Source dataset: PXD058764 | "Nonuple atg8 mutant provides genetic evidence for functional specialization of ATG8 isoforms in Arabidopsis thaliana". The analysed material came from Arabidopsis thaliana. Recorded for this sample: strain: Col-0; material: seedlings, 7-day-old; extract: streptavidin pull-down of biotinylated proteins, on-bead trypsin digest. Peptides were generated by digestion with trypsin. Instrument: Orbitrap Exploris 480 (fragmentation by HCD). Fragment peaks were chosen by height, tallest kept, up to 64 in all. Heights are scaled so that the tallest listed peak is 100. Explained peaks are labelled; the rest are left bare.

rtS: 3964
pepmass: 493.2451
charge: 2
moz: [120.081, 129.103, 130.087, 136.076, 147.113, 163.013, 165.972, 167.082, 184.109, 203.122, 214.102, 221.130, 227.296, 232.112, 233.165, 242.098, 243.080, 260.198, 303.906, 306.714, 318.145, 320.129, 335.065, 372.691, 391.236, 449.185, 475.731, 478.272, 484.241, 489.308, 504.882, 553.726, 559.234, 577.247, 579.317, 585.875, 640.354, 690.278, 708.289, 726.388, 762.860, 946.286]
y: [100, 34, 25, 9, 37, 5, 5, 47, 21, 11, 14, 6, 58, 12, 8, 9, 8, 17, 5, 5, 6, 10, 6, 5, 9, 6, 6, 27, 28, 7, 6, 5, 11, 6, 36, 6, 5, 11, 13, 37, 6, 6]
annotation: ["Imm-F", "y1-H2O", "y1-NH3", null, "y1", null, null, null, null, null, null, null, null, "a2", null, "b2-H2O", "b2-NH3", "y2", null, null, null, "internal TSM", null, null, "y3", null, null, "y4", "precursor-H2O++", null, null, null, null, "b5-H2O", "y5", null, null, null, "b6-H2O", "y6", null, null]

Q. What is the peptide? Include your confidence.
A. {"QMFTSMIK": "high"}

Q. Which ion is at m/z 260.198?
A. The annotation at m/z 260.198 is y2, which stands for the last 2 residues (IK), charge 1+.

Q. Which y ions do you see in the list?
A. y1, y2, y3, y4, y5 and y6.